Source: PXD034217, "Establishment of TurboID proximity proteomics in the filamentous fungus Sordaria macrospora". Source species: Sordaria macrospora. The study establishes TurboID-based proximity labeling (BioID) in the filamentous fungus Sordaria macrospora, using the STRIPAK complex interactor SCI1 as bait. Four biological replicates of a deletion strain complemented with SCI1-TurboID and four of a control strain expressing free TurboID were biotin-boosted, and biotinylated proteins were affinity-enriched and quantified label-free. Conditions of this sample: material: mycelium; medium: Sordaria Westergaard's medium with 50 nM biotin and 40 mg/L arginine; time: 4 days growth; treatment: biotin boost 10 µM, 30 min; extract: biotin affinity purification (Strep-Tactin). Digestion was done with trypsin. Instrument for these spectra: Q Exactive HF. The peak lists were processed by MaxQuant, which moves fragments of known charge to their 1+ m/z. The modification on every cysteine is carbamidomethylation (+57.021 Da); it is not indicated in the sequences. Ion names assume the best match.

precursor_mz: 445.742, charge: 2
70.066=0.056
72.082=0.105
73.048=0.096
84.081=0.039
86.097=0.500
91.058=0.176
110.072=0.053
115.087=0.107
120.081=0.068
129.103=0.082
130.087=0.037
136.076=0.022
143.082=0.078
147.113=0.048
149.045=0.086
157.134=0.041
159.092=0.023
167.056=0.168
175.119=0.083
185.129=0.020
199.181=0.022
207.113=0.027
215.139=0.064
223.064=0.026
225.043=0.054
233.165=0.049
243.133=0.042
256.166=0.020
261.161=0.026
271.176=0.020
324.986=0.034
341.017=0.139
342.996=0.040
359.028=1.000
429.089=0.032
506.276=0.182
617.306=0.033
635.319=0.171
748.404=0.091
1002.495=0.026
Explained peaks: [(175.119, "y1+"), (506.276, "y4+"), (635.319, "y5+"), (748.404, "y6+"), (143.082, "b2+"), (256.166, "b3+"), (271.176, "y2-NH3+"), (617.306, "y5-H2O+"), (115.087, "a2+"), (86.097, "imm L/I")]
Peptide candidates:
1) AALESMLR (prob. 99%)
Modifications: none
Elemental formula: C37H67N11O12S
Cleavages seen: 4 of 7
From protein: glycine--tRNA ligase (SMACR_08842, A0A8S8ZGD1)
Stretches of unproven order: S5-L7